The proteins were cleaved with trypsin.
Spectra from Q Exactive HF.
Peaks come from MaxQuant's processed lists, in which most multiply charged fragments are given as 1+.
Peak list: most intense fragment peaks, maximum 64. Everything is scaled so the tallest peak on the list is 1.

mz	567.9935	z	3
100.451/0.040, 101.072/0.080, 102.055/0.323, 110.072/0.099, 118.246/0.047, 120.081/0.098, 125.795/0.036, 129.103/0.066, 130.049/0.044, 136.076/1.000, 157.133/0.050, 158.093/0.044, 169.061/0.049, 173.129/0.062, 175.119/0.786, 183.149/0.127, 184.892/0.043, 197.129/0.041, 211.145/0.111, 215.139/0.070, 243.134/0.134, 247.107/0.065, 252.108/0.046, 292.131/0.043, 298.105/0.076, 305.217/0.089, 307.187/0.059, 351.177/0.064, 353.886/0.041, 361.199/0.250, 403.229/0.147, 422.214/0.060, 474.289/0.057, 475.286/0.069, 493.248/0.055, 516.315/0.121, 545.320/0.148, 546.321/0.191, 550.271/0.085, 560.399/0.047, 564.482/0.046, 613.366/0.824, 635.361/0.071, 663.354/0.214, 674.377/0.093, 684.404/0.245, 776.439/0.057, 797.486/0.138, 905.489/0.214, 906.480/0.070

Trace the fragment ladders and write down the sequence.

From precursor m/z 567.9935 and charge 3+, the neutral mass comes to 1700.959 Da.

Start at 19.018 (water plus a proton) and follow the y series from the C-terminus:
y1 175.119: +156.101 = R
y3 403.229: +228.110 = a gap, perhaps D + L/I, or E + V, or M + P
y4 516.315: +113.086 = L/I
y5 613.366: +97.051 = P
y6 684.404: +71.038 = A
y7 797.486: +113.082 = L/I
Delta mass, final y ion to intact peptide (MH+): 904.48 = an unassigned stretch

b series, N-terminal residue first, counted from a proton (1.007):
b(n) 351.177: +350.170 = an unassigned stretch
b(n) 422.214: +71.037 = A
b(n) 493.248: +71.034 = A
b(n) 550.271: +57.023 = G
b(n) 663.354: +113.083 = L/I
b(n) 776.439: +113.085 = L/I
b(n) 905.489: +129.050 = E

Partial sequence: [350.170]AAGLLELAPL[228.110]R. I and L are not distinguished.

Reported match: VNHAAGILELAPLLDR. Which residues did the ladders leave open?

350.170 Da is VNH, whose residues add up to 350.170.
228.110 Da is LD, whose residues add up to 228.111.
Whole peptide: calculated 1700.957 Da, measured 1700.959.

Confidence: confident
What each peak is: imm E 102.055 | imm H 110.072 | y1-NH3 158.093 | y1 175.119 | int PL-CO 183.149 | int PL 211.145 | int LE-CO 215.139 | int LE 243.134 | int NH 252.108 | y5²⁺ 307.187 | b3 351.177 | y3 403.229 | b4 422.214 | b5 493.248 | y4 516.315 | b6 550.271 | y5 613.366 | a7 635.361 | b7 663.354 | y6 684.404 | b8 776.439 | y7 797.486 | b9 905.489